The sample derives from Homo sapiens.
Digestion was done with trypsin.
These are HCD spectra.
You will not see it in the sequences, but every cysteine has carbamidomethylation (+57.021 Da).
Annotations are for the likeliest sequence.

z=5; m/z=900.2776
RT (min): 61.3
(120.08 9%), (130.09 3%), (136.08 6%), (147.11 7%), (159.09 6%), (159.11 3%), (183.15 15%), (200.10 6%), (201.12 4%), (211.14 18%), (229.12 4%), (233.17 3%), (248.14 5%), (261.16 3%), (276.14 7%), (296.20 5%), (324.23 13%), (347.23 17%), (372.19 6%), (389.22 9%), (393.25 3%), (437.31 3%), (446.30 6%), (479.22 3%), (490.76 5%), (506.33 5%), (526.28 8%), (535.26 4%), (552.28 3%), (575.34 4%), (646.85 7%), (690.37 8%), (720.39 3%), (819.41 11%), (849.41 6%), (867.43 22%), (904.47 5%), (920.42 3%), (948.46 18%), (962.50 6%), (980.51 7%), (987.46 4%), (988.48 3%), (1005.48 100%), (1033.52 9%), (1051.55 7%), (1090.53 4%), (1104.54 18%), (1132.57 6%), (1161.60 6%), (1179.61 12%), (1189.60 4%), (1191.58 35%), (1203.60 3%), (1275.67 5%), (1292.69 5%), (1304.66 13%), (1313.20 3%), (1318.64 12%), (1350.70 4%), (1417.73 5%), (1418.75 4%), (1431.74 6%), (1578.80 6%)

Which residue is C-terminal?
Lysine, written K.

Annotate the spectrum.
147.11	y1
347.23	y3
446.30	y4
575.34	y5
690.37	y6
819.41	y7
948.46	y8
1005.48	y9
1104.54	y10
1191.58	y11
1304.66	y12
276.14	b2
389.22	b3
552.28	b4
867.43	b7
980.51	b8
1051.55	b9
1179.61	b10
1292.69	b11
130.09	y1-NH3
987.46	y9-H2O
372.19	b3-NH3
535.26	b4-NH3
849.41	b7-H2O
962.50	b8-H2O
1161.60	b10-H2O
1275.67	b11-NH3
248.14	a2
183.15	int. PI-CO
200.10	int. AQ
201.12	int. SL
211.14	int. PI
229.12	int. LD
233.17	int. FI-CO
261.16	int. FI
324.23	int. PII
437.31	int. PIIL
479.22	int. YSLD
120.08	immonium F
136.08	immonium Y
159.09	immonium W

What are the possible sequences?
QFIYSLDLAQLFIWVLREYNEVEPIILSVGEEDEVSIK, probability 99%